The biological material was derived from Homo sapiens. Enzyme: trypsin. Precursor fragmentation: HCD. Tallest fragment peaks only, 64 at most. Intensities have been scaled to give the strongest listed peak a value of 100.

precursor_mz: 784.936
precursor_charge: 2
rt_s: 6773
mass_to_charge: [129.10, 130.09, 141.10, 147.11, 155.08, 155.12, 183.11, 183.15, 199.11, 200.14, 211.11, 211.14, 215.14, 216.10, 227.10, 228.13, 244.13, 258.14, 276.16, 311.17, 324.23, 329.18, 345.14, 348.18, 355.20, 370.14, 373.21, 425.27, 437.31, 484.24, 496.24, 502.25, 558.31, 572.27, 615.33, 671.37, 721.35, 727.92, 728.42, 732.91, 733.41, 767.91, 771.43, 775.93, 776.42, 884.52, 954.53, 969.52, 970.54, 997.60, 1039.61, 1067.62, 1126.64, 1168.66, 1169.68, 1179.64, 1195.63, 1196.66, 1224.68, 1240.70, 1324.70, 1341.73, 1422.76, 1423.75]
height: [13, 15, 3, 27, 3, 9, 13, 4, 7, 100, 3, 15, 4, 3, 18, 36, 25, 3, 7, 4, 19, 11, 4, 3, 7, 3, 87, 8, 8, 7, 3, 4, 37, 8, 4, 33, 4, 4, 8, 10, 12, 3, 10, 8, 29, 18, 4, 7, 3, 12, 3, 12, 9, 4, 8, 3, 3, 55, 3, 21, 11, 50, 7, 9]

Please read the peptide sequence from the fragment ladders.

In neutral form, the 2+ precursor at m/z 784.936 has a mass of 1567.857 Da.

y series from the C-terminal end, starting value H2O + H+ (19.018):
y1 147.11: +128.09 = K
y2 276.16: +129.05 = E
y3 373.21: +97.05 = P
y4 502.25: +129.04 = E
y5 615.33: +113.08 = L/I
y6 771.43: +156.10 = R
y7 884.52: +113.09 = L/I
y8 997.60: +113.08 = L/I
y9 1126.64: +129.04 = E
y10 1240.70: +114.06 = N
y11 1341.73: +101.03 = T
From the last y ion to the whole peptide (MH+): 227.13 = a mass that would fit A + R, or L/I + N, or Q + V

Beginning at a proton (1.007), read the b ions from the N-terminus:
b2 228.13: +227.12 = a mass that would fit A + R, or L/I + N, or Q + V
b3 329.18: +101.05 = T
b5 572.27: +243.09 = a mass that would fit D + Q, or E + N, or G + W
b? 954.53: +382.26 = an unread stretch
b? 1067.62: +113.09 = L/I
b? 1196.66: +129.04 = E
b? 1422.76: +226.10 = a mass that would fit E + P
Step from the final b ion to the whole peptide (MH+ - H2O): 128.09 = K

The steps fix {227.12}TNELLRLEPEK, where a mass stands for residues that they leave open. Leu and Ile weigh the same, so both are written L.

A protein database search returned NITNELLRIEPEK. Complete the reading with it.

Gap 227.12 -> NI (227.127)
Calculated mass 1567.857 Da; observed 1567.857 Da.

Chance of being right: 99%
Fragment assignments: 129.10 (y1-H2O), 130.09 (y1-NH3), 147.11 (y1), 199.11 (int EP-CO), 200.14 (a2), 211.11 (b2-NH3), 215.14 (int IT), 216.10 (int TN), 227.10 (int EP), 228.13 (b2), 258.14 (y2-H2O), 276.16 (y2), 311.17 (b3-H2O), 329.18 (b3), 345.14 (int TNE), 355.20 (y3-H2O), 373.21 (y3), 484.24 (y4-H2O), 502.25 (y4), 572.27 (b5), 615.33 (y5), 671.37 (y11++), 727.92 (y12++), 771.43 (y6), 775.93 (prec-H2O++), 776.42 (prec-NH3++), 884.52 (y7), 954.53 (b8), 997.60 (y8), 1067.62 (b9), 1126.64 (y9), 1168.66 (a10), 1179.64 (b10-NH3), 1196.66 (b10), 1240.70 (y10), 1324.70 (y11-NH3), 1341.73 (y11), 1422.76 (b12), 1423.75 (b12 13C)